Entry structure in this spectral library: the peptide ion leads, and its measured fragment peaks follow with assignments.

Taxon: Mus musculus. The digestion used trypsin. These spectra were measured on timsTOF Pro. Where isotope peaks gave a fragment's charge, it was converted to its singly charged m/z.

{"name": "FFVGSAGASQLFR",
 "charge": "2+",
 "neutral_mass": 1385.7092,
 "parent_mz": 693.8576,
 "ions": [[224.070,5],[267.125,7],[267.146,45,"a2"],[273.118,7,"internal GSAG"],[277.150,5],[281.120,4],[295.145,15,"b2"],[298.121,6],[304.172,4],[311.134,4],[373.191,5],[385.251,7],[393.209,5],[410.241,6],[419.172,5],[431.178,8],[435.268,4,"y3"],[444.219,5],[447.207,7],[449.248,5],[464.229,5],[469.200,4],[488.248,7,"y10-H2O²⁺"],[495.265,5],[511.253,5],[525.259,6],[526.273,4],[565.309,5],[570.236,6],[572.280,5],[585.275,5],[586.317,6],[594.799,6],[600.763,13],[629.336,8],[633.264,8],[650.359,7,"y5"],[654.357,9],[666.280,6],[670.319,8],[673.295,9],[685.316,9],[685.797,6],[721.406,12,"y6"],[722.398,7],[737.861,17],[741.366,16],[748.847,10],[749.329,10],[760.408,8,"y7-H2O"],[767.337,8],[778.420,30,"y7"],[779.420,39],[801.382,5],[823.388,7],[829.377,5],[831.351,10],[849.450,20,"y8"],[858.502,5],[879.440,7],[882.101,4],[906.313,4],[929.505,5],[931.500,5],[936.495,23,"y9"],[937.476,11],[949.469,8],[950.488,6],[975.782,4],[993.510,100,"y10"],[994.334,5],[1020.497,6],[1031.547,4],[1074.557,6,"y11-H2O"],[1075.604,18],[1079.444,5],[1087.404,4],[1088.434,8],[1092.573,41,"y11"],[1106.433,4],[1107.532,39],[1149.920,4],[1153.556,6],[1206.601,55],[1222.620,6,"y12-NH3"],[1259.539,18],[1289.547,5],[1305.561,7],[1305.675,38],[1384.568,22],[1387.635,62],[1401.566,12],[1403.590,9],[1419.587,14],[1491.749,46],[1629.769,6],[1708.818,16],[1722.818,5],[1804.844,9],[1821.875,20]]}
Conf.: 0.99

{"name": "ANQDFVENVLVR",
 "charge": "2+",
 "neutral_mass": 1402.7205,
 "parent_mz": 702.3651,
 "ions": [[197.052,6],[211.145,4],[254.116,3],[262.118,6],[285.149,3],[310.169,3],[318.170,4],[345.129,5],[353.113,6],[358.136,9,"internal NQD"],[358.177,11],[366.148,5],[377.182,5],[395.119,7],[410.133,5],[412.144,9,"b4-NH3"],[424.233,5],[453.180,5],[453.253,6],[466.191,7],[470.218,9],[474.211,5],[484.220,5],[486.336,8,"y4"],[488.784,6],[530.239,8],[549.684,5],[553.797,5],[559.200,9],[560.213,10],[563.309,6],[576.240,11,"b5"],[589.316,5],[600.378,26,"y5"],[601.823,10],[614.282,8],[619.266,9],[642.280,9],[652.318,8],[656.314,6],[658.286,22,"b6-NH3"],[661.342,7],[671.826,11],[704.374,10],[708.356,28],[712.419,8],[729.421,100,"y6"],[734.324,8],[735.370,6],[769.857,5],[777.379,7],[787.415,5],[801.373,8],[807.387,6],[810.475,9,"y7-H2O"],[819.350,10],[821.440,5],[822.441,9],[828.491,72,"y7"],[839.460,6],[850.397,5],[882.470,6],[903.095,4],[920.454,4],[925.483,4],[931.452,4],[942.373,4],[946.024,4],[946.498,5],[975.563,58,"y8"],[977.557,5],[983.517,7],[985.510,11],[998.468,4],[1000.439,4,"b9-NH3"],[1010.451,12],[1010.489,4],[1033.512,4],[1055.449,8],[1056.566,6],[1091.594,49],[1109.560,3],[1115.511,4],[1119.555,3],[1126.514,4],[1143.531,4],[1144.599,5],[1153.016,3],[1161.629,4],[1200.628,15,"y10-H2O"],[1218.657,5,"y10"],[1219.640,6],[1269.568,14],[1308.552,8],[1344.669,7],[1403.645,7],[1645.862,11],[1749.821,4],[1863.897,6],[2033.954,10]]}
Conf.: 0.99

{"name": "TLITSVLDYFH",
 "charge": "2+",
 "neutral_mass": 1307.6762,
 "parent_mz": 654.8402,
 "ions": [[187.145,53,"a2"],[270.982,8],[298.177,21],[303.143,25,"y2"],[351.967,9],[351.991,16],[356.209,9],[364.184,32],[373.246,26],[384.227,17],[392.182,63,"internal LDY"],[397.208,14],[409.837,25],[416.349,8],[449.171,25],[466.197,35],[467.213,38],[508.270,33],[517.280,21],[546.210,21],[550.279,54],[581.236,100,"y4"],[598.396,8],[610.322,21],[611.332,25],[613.302,37],[615.358,21],[620.293,27],[628.359,17],[640.210,27],[649.594,21],[676.314,18,"y5-H2O"],[680.334,95],[694.330,15,"y5"],[732.359,8],[764.416,33],[775.368,16,"y6-H2O"],[793.383,11,"y6"],[808.393,7],[826.408,9],[829.187,13],[848.450,18],[863.415,22],[872.394,25],[937.475,19],[946.440,21],[981.456,83,"y8"],[1032.553,34],[1094.546,17,"y9"],[1095.566,40],[1114.832,55],[1122.515,52],[1207.636,26,"y10"],[1402.098,36]]}
Conf.: 0.99

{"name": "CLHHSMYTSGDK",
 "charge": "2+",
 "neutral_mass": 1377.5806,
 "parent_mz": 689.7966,
 "ions": [[247.123,1],[262.135,1,"y2"],[309.155,1],[310.165,1],[319.163,2,"y3"],[336.145,2,"b3-H2O"],[354.158,13,"b3"],[355.173,1],[356.162,2],[361.132,1,"internal TSGD"],[406.189,3,"y4"],[463.221,3,"a4"],[474.195,1],[491.216,4,"b4"],[507.240,4,"y5"],[519.200,1,"internal HSMY"],[521.713,1,"b9-H2O²⁺"],[551.240,1],[552.210,1],[565.240,1],[580.758,1],[583.240,1],[599.774,1],[643.275,2],[670.305,6,"y6"],[672.284,4],[692.272,2],[709.291,4,"b6"],[741.537,1],[764.309,3],[766.305,1],[801.351,5,"y7"],[802.341,1],[844.346,2],[872.352,3,"b7"],[879.328,1],[888.377,22,"y8"],[897.336,1],[956.396,2],[1007.424,2,"y9-H2O"],[1025.436,39,"y9"],[1027.431,5],[1027.448,2],[1044.392,1],[1061.438,1],[1099.442,2,"b10-H2O"],[1144.484,3,"y10-H2O"],[1162.491,28,"y10"],[1172.472,2],[1178.532,6],[1232.472,2,"b11"],[1275.572,5,"y11"],[1360.569,13],[1377.703,3],[1378.586,100,"precursor"]]}
Conf.: 0.99